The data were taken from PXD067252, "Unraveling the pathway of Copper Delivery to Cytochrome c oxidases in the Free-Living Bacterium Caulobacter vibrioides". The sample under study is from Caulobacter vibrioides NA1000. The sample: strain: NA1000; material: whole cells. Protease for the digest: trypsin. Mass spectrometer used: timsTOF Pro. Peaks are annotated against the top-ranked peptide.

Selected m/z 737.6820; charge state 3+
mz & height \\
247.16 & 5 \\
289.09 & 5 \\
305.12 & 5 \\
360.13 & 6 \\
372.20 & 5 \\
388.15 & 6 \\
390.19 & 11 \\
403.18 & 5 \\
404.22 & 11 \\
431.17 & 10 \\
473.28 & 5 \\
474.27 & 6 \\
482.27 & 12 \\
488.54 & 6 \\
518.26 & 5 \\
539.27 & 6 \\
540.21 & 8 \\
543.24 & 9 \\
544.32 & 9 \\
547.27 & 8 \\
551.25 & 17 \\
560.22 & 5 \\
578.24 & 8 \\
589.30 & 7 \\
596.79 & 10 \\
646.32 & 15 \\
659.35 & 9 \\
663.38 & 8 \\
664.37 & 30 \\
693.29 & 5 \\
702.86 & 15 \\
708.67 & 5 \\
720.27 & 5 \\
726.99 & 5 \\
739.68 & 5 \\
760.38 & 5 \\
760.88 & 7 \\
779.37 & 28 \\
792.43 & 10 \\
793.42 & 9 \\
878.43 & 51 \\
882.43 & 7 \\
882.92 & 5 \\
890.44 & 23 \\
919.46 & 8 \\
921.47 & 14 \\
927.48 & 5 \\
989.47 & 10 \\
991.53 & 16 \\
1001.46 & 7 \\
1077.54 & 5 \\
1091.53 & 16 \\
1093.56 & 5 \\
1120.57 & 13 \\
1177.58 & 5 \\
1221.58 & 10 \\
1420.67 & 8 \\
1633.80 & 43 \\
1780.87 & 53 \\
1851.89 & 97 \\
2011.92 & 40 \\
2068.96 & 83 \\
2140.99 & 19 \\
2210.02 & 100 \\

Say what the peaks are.
473.28 = y_4; 544.32 = y_5 +A; 659.35 = y_6 +D; 1077.54 = y_9 +RDF; 539.27 = y_9²⁺; 596.79 = y_10²⁺ +D; 646.32 = y_11²⁺ +V; 702.86 = y_12²⁺ +I; 760.38 = y_13²⁺ +D; 1633.80 = y_14 +N; 1780.87 = y_15 +F; 1851.89 = y_16 +A; 2011.92 = y_17 +C(cam); 2068.96 = y_18 +G; 360.13 = b_4; 431.17 = b_5 +A; 578.24 = b_6 +F; 882.43 = y_15-NH3²⁺; 560.22 = b_6-H2O; 1001.46 = b_10-H2O; 760.88 = y_13²⁺ M+1

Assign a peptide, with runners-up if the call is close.
AAGC(cam)AFNDIVDRDFDAQVAR
Confidence: 99%
Probable second peptide in the scan: LGEHNIDVLEGNEQFINAAK, charge 3, m/z 737.71; its peaks: 779.37 = b_7; 878.43 = b_8; 1120.57 = b_10; 1177.58 = b_11; 1420.67 = b_13